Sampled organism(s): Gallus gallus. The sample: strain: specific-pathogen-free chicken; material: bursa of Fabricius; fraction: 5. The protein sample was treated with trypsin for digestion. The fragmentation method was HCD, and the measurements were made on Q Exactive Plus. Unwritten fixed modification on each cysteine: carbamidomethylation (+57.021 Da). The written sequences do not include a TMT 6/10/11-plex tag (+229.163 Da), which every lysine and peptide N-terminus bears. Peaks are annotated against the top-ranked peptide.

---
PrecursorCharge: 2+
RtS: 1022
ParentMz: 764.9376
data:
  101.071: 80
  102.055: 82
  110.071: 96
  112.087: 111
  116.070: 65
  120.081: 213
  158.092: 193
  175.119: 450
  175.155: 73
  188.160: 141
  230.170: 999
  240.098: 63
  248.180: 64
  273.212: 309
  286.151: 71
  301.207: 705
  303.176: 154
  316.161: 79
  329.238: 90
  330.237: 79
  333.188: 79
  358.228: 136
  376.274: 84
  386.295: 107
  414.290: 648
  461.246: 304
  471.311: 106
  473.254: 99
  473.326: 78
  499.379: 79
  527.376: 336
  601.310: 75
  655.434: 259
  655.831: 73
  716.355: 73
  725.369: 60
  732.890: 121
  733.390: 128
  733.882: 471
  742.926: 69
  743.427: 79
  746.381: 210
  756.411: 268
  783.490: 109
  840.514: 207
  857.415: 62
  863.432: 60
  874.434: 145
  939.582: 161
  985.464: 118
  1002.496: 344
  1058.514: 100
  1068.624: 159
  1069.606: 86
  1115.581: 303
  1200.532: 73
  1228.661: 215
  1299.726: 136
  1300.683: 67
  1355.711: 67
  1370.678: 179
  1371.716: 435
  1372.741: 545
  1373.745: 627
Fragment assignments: y1 (175.119), y3 (333.188), y4 (461.246), y7 (746.381), y8 (874.434), y9 (1002.496), y10 (1115.581), y11 (1228.661), b1 (301.207), b2 (414.290), b3 (527.376), b4 (655.434), b5 (783.490), b6 (840.514), b7 (939.582), b8 (1068.624), y1-NH3 (158.092), y3-NH3 (316.161), y8-NH3 (857.415), y9-NH3 (985.464), a1 (273.212), a2 (386.295), a3 (499.379), imm. Q (101.071), imm. E (102.055), imm. R-NH3 (112.087), intact tag (230.170)
Proposed sequence: ALIQQGVEQGTR (confident, 99%)
Formula: C62[13C]4H114N19[15N]O21; Theoretical neutral mass: 1527.8572 Da; Intensity explained: 56%; Bond coverage: 10 of 11; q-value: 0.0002; Protein match: Apolipoprotein B (APOB, P11682); Location: 389-400; Taxon: Gallus gallus; Stretches of unproven order: G10-T11